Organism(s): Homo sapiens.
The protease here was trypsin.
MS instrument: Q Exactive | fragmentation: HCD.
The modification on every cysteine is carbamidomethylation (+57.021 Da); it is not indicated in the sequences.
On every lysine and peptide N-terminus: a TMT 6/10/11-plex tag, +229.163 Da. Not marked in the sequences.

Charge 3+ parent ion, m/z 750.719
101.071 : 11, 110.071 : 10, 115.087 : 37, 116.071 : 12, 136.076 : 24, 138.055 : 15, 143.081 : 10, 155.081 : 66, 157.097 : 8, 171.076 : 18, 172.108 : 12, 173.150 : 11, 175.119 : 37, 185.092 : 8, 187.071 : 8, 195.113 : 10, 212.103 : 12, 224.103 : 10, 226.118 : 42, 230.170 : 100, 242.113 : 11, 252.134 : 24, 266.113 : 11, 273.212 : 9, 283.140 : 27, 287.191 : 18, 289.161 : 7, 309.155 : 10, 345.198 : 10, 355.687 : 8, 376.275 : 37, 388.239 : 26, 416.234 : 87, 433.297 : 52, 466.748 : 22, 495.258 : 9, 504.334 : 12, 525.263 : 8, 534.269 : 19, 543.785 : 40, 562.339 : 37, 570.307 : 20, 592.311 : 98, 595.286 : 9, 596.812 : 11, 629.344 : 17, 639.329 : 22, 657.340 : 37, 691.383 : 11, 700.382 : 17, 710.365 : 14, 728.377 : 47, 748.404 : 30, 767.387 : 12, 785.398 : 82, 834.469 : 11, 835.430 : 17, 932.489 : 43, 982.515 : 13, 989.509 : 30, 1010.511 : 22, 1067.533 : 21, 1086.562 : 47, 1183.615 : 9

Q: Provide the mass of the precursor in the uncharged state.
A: It is 2249.135 Da, since (m/z − 1.00728) × 3 gives that value.

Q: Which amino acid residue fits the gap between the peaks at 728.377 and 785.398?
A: The residue matching the gap of 57.021 is glycine (G), residue mass 57.021.

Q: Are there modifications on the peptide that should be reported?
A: No modification to report.

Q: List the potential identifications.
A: GEPGSAGPQGPPGPSGEEGK
Posterior probability: 99%

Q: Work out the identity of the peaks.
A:
101.071 imm(Q)
155.081 int. PG
157.097 int. PS-CO
185.092 int. PS
187.071 int. GE
195.113 int. PP
224.103 int. PGS-H2O
226.118 int. PQ
230.170 tag ion
242.113 int. PGS
252.134 int. GPP
283.140 int. GPQ
287.191 b1
309.155 int. GPPG
376.275 y1
388.239 a2
416.234 b2
433.297 y2
466.748 y7++
495.258 y8++
534.269 int. PQGPPG
543.785 y9++
562.339 y3
570.307 b4
592.311 y10++
629.344 a5
639.329 b5-H2O
657.340 b5
691.383 y4
700.382 a6
710.365 b6-H2O
728.377 b6
748.404 y5
767.387 b7-H2O
785.398 b7
835.430 y6
932.489 y7
982.515 a9
989.509 y8
1010.511 b9
1067.533 b10
1086.562 y9
1183.615 y10

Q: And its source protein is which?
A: Collagen alpha-2(I) chain (COL1A2, P08123), residues 361 to 380.

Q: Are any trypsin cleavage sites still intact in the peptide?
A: It has none.